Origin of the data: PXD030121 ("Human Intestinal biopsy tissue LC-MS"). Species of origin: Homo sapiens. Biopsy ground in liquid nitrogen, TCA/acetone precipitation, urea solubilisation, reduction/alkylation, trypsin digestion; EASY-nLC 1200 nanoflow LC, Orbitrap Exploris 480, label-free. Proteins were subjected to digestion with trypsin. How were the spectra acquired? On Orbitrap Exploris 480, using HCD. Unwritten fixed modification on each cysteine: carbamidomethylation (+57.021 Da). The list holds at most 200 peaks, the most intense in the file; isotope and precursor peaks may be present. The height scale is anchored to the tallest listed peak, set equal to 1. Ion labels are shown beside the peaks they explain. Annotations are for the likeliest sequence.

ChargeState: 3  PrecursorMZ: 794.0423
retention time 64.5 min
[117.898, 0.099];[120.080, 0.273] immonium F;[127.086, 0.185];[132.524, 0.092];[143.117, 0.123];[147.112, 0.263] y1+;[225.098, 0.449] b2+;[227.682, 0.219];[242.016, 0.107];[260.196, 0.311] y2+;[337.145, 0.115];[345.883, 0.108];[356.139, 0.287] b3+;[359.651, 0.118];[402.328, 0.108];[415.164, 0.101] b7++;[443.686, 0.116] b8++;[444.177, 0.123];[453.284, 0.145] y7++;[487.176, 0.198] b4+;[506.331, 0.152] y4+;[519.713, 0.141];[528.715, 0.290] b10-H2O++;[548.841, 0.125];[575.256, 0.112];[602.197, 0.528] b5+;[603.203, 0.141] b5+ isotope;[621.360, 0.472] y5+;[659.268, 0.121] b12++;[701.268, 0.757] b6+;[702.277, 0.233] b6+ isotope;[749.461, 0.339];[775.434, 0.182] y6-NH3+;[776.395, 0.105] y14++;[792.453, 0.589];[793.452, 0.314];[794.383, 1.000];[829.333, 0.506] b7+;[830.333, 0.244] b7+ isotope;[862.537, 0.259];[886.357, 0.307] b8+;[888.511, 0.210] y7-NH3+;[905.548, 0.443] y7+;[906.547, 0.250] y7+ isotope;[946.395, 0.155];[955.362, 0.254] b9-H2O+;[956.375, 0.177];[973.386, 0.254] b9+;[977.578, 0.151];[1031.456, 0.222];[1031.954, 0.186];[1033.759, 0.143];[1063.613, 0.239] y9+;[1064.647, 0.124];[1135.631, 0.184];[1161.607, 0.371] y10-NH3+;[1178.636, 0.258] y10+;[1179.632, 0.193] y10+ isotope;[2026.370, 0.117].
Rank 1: SHMMDVQGSTQDSAIK[Carbamyl]DFVLK
Probability: 0.85
Other possibilities: something else 0.15
Elemental formula: C100H162N28O35S2
Monoisotopic mass: 2379.1199 Da
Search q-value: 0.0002
Neutral mass: 2379.105 Da
Order not shown by the fragments: S1-H2, T10-Q11, S13-A14, I15-K16, F18-V19